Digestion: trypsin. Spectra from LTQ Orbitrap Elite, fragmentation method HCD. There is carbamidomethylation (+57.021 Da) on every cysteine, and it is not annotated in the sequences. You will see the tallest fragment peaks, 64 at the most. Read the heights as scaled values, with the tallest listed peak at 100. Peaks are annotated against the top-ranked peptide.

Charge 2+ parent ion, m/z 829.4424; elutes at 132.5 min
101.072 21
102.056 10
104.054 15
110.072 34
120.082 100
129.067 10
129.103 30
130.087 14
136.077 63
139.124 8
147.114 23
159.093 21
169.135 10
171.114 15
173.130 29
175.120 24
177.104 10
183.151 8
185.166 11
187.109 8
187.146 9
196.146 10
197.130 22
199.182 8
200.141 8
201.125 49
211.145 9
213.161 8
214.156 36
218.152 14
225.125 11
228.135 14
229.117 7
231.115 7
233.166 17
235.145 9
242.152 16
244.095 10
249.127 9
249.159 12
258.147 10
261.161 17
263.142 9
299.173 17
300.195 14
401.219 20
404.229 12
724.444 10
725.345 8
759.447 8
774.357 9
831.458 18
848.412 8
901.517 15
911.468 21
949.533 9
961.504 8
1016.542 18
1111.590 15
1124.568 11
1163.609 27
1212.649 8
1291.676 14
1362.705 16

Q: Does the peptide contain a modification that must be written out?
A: No, none.

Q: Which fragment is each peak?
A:
101.072	a1
104.054	imm(M)
120.082	imm(F)
129.103	y1-H2O
130.087	y1-NH3
136.077	imm(Y)
147.114	y1
171.114	LG internal
187.109	SV internal
200.141	y2-H2O
201.125	y2-NH3
214.156	a2
218.152	y2
225.125	b2-NH3
231.115	FT-H2O internal
235.145	YV-CO internal
242.152	b2
249.127	FT internal
263.142	YV internal
299.173	b3
300.195	y3-NH3
911.468	y8
1111.590	y10
1212.649	y11

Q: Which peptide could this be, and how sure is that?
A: QLGFTSISVMNYVAK, probability 0.99

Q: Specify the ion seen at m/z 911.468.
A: It is y8 at m/z 911.468: the last 8 residues (SVMNYVAK), charge 1+.

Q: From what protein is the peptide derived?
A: Uncharacterized protein (CAALFM_C200400CA, A0A1D8PG37), residues 80 to 94.